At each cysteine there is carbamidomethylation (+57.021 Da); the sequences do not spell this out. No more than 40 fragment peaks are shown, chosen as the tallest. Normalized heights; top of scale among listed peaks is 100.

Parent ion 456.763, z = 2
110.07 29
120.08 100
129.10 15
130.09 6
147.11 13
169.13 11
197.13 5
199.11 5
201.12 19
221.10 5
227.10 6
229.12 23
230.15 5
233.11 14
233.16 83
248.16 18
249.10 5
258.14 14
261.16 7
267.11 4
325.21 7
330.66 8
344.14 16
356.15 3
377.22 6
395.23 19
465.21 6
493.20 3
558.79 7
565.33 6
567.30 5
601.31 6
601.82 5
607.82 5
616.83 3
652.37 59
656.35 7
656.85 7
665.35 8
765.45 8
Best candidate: FISGIFTK
Assignment confidence: 0.99
Mods: none; Intensity explained: 65%; Protein: Arf-GAP with GTPase, ANK repeat and PH domain-containing protein 2 (Agap2, Q3UHD9); Residues: 341-348; Taxon: Mus musculus
Ion assignments: immonium F 120.08; y1-H2O 129.10; y1-NH3 130.09; y1 147.11; internal IS 201.12; y2-H2O 230.15; a2 233.16; y2 248.16; internal ISG 258.14; b2 261.16; y3-H2O 377.22; y3 395.23; y5 565.33; y6 652.37; y7 765.45

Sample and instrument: The sample derives from Mus musculus. Experimental condition: material: brain lysate; extract: RNA pulldown eluate (biotin elution). Proteins were digested with trypsin. Instrument for these spectra: Q Exactive HF.